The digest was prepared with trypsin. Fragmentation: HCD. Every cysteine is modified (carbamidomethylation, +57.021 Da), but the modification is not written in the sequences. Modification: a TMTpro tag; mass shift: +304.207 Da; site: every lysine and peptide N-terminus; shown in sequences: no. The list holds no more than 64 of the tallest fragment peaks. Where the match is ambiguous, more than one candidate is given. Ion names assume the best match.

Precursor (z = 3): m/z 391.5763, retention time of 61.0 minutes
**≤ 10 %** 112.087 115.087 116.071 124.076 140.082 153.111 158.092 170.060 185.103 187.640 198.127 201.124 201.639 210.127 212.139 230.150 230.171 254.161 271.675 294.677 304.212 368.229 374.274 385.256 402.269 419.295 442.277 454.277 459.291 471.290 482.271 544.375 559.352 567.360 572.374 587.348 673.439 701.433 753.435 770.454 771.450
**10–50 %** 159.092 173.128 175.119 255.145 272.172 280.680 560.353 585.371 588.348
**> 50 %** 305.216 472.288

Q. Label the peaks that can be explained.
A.
112.087 → Imm-R-NH3
158.092 → y1-NH3
159.092 → Imm-W
173.128 → internal-IS-CO
175.119 → y1
201.124 → internal-IS
254.161 → y2-H2O
255.145 → y2-NH3
272.172 → y2
305.216 → tag ion
368.229 → y3-NH3
374.274 → a1
385.256 → y3
402.269 → b1
454.277 → y4-H2O
472.288 → y4
560.353 → a2
567.360 → y5-H2O
585.371 → y5
588.348 → b2
673.439 → a3
701.433 → b3
753.435 → y6-H2O
770.454 → b4-H2O
771.450 → y6

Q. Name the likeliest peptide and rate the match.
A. PWISLPR, probability 99%